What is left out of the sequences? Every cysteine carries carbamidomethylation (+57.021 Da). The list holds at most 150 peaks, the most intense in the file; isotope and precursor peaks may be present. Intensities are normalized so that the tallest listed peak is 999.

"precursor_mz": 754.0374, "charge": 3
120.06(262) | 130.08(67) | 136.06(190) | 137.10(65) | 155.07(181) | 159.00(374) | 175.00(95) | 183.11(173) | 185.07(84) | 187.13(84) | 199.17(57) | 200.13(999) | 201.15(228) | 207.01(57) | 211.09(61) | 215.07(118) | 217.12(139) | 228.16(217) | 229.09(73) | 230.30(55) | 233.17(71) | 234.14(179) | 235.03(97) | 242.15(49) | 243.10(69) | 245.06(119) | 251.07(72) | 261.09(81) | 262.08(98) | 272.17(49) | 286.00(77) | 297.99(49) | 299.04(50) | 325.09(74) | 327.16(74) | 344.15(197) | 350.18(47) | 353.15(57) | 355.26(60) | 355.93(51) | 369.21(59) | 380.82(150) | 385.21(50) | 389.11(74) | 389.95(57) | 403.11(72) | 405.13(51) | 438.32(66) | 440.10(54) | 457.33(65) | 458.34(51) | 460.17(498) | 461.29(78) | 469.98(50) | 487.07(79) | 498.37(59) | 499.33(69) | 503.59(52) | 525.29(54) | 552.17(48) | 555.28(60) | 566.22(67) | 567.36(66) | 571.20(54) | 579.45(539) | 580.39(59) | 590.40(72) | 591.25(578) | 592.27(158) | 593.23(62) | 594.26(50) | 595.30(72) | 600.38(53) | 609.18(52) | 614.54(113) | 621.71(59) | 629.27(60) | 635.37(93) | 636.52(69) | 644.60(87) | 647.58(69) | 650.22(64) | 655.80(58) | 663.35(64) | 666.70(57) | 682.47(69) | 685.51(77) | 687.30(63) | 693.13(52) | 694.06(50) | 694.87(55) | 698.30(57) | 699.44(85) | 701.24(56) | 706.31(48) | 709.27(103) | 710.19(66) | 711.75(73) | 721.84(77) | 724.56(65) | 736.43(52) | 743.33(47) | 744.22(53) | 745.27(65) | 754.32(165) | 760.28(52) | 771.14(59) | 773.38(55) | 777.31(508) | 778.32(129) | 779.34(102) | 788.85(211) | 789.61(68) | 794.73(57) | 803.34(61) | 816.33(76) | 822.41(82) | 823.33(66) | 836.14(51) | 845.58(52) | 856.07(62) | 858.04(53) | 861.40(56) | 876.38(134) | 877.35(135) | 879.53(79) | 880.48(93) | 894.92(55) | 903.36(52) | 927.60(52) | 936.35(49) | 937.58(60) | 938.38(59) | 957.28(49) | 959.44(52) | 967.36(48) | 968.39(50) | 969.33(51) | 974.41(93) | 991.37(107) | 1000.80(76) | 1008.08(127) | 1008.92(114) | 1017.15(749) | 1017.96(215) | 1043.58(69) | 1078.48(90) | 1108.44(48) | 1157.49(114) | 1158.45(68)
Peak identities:
y1	175.00
y3	403.11
y4	460.17
y5	591.25
y6	777.31
y7	876.38
y8	991.37
y13^2	788.85
y17^2	1017.15
b2	228.16
b3	325.09
b5	571.20
b11^2	635.37
y8-NH3	974.41
y17-H2O^2	1008.08
a2	200.13
F immonium	120.06
Y immonium	136.06
W immonium	159.00
y4 iso1	461.29
y5 iso1	592.27
y6 iso1	778.32
Match: NLPFVLHDLGYDVWMGNNR
Probability correct: 99%
Modified residues: none
Chemical formula: C103H150N28O28S
Error: +0.4 ppm
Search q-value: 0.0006
Protein match: Sterol esterase TGL1 (TGL1, P34163)
Position in protein: 130-148
Protein's organism: Saccharomyces cerevisiae

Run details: Sample: Saccharomyces cerevisiae. The sample: material: chromatin fraction. Enzyme used for proteolysis: trypsin. The peptide ions were fragmented by HCD; the mass spectrometer was Orbitrap Fusion. Fragments were measured at unit resolution, so match them within 0.5 m/z.